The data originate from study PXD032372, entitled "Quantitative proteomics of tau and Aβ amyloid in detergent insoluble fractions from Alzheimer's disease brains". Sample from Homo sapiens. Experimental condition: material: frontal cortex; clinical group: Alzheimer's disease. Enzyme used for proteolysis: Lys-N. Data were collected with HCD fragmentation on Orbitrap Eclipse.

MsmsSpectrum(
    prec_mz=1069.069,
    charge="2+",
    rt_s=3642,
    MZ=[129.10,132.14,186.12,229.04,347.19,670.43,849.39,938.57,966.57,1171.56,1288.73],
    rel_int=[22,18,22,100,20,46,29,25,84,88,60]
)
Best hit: KVKATAAPAGAPPQPQDLEFT [60%]
Measured neutral mass: 2136.123 Da
Annotation:
ion	m/z
y10	1171.56
b7	670.43
b11	966.57
b14	1288.73
a11	938.57